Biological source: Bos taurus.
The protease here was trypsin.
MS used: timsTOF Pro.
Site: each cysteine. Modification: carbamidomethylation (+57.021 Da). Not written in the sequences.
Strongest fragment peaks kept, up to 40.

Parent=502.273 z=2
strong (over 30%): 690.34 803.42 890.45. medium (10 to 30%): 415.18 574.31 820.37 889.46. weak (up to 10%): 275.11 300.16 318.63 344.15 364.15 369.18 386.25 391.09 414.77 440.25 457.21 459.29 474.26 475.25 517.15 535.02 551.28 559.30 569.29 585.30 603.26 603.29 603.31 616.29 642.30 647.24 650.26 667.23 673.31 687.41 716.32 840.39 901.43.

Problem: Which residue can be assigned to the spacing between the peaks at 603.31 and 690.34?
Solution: With a residue mass of 87.03, serine (S) matches the gap of 87.03.

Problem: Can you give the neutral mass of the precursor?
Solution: 1002.531 Da, found by subtracting 1.00728 from the m/z and multiplying the difference by 2.

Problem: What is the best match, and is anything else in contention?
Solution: ISISEGIER [very strong, 99%]

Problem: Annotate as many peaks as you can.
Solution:
300.16,EGI internal
474.26,y4
569.29,b6-H2O
585.30,y5-H2O
603.31,y5
673.31,y6-NH3
690.34,y6
803.42,y7
890.45,y8

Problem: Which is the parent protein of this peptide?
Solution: Desmoplakin (DSP, E1BKT9), residues 2649 to 2657.

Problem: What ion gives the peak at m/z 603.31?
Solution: Ion: y5. m/z: 603.31. Corresponds to the last 5 residues (EGIER), charge 1+.